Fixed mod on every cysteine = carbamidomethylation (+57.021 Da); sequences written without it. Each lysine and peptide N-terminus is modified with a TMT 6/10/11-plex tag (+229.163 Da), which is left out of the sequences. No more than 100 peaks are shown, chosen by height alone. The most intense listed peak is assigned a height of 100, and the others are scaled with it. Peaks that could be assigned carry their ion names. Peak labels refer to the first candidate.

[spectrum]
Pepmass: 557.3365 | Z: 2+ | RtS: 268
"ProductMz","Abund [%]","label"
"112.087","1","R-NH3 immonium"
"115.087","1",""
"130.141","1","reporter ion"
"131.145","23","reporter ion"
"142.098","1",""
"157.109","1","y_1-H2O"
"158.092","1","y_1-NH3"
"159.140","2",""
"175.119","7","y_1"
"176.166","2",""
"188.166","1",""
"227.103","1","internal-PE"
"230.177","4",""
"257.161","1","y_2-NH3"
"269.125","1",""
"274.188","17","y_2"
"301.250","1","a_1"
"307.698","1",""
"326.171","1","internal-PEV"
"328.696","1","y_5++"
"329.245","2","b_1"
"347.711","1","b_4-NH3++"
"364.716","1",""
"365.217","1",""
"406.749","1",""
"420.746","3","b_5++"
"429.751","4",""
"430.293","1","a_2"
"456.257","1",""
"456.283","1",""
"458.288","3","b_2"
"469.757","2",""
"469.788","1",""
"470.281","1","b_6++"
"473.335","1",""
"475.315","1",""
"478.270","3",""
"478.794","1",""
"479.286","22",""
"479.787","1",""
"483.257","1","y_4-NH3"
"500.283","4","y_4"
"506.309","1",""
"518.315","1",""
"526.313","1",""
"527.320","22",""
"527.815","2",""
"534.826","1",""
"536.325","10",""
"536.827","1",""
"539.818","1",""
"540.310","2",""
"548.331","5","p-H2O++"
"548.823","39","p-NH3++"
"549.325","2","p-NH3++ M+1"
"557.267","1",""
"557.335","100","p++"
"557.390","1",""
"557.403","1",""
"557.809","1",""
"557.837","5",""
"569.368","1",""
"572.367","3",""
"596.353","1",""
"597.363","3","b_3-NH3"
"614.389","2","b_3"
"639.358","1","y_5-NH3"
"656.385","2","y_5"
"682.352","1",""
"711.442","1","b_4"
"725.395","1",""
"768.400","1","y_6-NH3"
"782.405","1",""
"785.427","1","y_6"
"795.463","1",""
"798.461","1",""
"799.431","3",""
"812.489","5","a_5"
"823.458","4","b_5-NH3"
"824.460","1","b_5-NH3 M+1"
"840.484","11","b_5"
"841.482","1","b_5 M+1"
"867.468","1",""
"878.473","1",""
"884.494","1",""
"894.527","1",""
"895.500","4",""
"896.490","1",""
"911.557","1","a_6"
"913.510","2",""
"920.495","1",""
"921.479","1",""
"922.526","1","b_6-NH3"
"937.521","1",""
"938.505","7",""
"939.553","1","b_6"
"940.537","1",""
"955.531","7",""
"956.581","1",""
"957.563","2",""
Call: VERPEVR - 98%
Mods: only the fixed ones
Formula: C45[13C]4H85N14[15N]O14
Share of listed intensity explained: 65%
Protein: Glycerol kinase (glpK, P0A6F4)
Protein positions: 431-437
Protein's organism: Escherichia coli
Residues whose order the peaks leave open: none

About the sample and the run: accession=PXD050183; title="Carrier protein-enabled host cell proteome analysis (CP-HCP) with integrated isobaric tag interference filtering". The sample comes from Escherichia coli. Conditions of this sample: strain: DH5-alpha; material: cell lysate digest; medium: LB broth. Enzyme used for proteolysis: trypsin. The mass spectrometer used was Orbitrap Fusion, with HCD as the fragmentation method.